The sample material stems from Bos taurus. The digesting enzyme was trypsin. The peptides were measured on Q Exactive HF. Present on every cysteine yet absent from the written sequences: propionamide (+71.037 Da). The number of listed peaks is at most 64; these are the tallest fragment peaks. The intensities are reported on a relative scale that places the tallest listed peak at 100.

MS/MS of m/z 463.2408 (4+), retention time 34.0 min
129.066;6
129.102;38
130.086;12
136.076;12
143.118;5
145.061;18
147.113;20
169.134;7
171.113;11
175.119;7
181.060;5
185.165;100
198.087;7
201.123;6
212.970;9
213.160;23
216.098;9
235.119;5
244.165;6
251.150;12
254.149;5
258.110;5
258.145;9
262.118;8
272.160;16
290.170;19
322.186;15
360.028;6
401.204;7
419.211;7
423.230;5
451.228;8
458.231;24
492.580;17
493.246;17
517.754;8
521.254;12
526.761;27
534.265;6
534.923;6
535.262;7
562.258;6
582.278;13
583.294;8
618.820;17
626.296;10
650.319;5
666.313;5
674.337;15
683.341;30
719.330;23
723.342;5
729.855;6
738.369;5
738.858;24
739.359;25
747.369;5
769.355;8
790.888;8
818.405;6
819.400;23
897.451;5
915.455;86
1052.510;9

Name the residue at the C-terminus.
Lysine (K).

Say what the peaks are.
ion	m/z
y1	147.113
y2	290.170
y3	419.211
y4	582.278
y5	719.330
y6	818.405
y7	915.455
y7(2+)	458.231
y8	1052.510
y8(2+)	526.761
y9(2+)	583.294
y10(2+)	618.820
y11(2+)	683.341
y12(2+)	747.369
y13(2+)	790.888
y14(2+)	819.400
b2	213.160
y1-H2O	129.102
y1-NH3	130.086
y2-H2O	272.160
y3-H2O	401.204
y7-H2O	897.451
y8-H2O(2+)	517.754
y11-H2O(2+)	674.337
y12-H2O(2+)	738.369
y12-NH3(2+)	738.858
a2	185.165
int LG-CO	143.118
int GS	145.061
int LG	171.113
int SQ-H2O	198.087
int SQ	216.098
int HP	235.119
int LH	251.150
int QE	258.110
int LGS	258.145
int ALH	322.186
int EALH	451.228
int PVHYE	626.296
immonium Y	136.076
y12-NH3(2+) iso1	739.359

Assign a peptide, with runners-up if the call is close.
- VLGSQEALHPVHYEE[+14.0157]K 90%

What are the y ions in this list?
y1, y2, y3, y4, y5, y6, y7, y8, y9, y10, y11, y12, y13 and y14.

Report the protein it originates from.
Amine oxidase [flavin-containing] A (MAOA, P21398), residues 380 to 395 (other genes whose proteins hold it: 1).

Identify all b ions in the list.
b2.